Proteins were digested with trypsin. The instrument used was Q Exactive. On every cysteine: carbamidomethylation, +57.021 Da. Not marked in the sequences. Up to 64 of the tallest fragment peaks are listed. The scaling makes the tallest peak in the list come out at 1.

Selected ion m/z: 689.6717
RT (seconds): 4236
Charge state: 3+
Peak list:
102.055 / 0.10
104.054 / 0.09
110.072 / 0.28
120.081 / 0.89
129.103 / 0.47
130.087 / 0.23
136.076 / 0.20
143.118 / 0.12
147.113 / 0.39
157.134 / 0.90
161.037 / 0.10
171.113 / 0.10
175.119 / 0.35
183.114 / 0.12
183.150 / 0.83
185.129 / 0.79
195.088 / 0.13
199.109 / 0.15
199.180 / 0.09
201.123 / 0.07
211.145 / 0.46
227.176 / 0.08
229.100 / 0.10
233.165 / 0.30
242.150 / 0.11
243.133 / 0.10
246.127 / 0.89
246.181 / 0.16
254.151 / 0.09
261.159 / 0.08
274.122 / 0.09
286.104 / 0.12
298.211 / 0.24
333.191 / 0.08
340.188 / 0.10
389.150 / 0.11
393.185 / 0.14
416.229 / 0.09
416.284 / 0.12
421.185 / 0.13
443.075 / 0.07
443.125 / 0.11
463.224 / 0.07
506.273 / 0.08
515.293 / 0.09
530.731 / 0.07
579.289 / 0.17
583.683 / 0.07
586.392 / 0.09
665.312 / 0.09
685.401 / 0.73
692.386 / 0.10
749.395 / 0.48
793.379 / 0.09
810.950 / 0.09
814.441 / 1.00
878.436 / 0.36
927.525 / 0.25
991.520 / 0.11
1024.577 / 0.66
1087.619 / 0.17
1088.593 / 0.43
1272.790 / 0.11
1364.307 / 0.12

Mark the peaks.
imm E 102.055, imm M 104.054, y1 175.119, a2 246.127, b2 274.122, y3 333.191, internal-PLE 340.188, b3 389.150, y4-CH4SO 416.229, y5-CH4SO 515.293, y5 579.289, y7-CH4SO 685.401, y6 692.386, y7 749.395, y8-CH4SO 814.441, y8 878.436, y9-CH4SO 927.525, y9 991.520, y10-CH4SO 1024.577, y10 1088.593

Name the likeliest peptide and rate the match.
CIDTSMGLTPLEGLVM[Oxidation]GTR
ID confidence: high

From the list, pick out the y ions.
y1, y3, y5, y6, y7, y8, y9 and y10.

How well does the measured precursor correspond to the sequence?
Calc. m/z 689.6688, error +4.2 ppm.

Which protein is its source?
Acetate kinase (ackA, A0A0B7H073, Treponema phagedenis), residues 222 to 240.